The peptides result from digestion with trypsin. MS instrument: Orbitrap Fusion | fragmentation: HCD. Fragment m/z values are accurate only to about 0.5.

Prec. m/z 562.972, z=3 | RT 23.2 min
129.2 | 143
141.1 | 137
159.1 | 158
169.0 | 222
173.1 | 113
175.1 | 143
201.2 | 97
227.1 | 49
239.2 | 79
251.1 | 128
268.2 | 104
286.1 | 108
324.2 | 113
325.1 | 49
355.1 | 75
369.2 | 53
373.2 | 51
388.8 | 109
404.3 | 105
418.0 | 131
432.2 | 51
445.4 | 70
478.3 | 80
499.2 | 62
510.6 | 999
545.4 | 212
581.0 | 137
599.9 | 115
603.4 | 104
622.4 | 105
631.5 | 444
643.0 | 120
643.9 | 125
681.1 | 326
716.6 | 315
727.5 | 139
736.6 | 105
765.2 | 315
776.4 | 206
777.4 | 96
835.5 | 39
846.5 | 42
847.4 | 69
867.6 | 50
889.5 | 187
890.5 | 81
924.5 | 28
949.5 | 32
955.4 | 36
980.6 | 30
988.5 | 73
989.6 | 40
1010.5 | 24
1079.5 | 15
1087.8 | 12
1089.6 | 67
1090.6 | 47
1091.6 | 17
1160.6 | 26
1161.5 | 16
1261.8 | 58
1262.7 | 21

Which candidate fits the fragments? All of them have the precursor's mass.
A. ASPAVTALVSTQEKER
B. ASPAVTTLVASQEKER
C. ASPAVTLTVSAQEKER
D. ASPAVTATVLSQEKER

D
Tally of matched b and y ions: 12 for A, 13 for B, 11 for C and 17 for D.

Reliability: very high
Interpreted peaks:
* 141.1 = b2-H2O
* 159.1 = b2
* 175.1 = y1
* 286.1 = y2-H2O
* 388.8 = y6++
* 432.2 = y3
* 445.4 = y7++
* 478.3 = y13+++
* 499.2 = a6
* 510.6 = y14+++
* 545.4 = y9++
* 581.0 = y10++
* 622.4 = y11-H2O++
* 631.5 = y11++
* 681.1 = y12++
* 716.6 = y13++
* 765.2 = y14++
* 776.4 = y6
* 777.4 = y6 M+1
* 889.5 = y7
* 890.5 = y7 M+1
* 980.6 = b11-H2O
* 988.5 = y8
* 989.6 = y8 M+1
* 1089.6 = y9
* 1090.6 = y9 M+1
* 1160.6 = y10
* 1161.5 = y10 M+1
* 1261.8 = y11
* 1262.7 = y11 M+1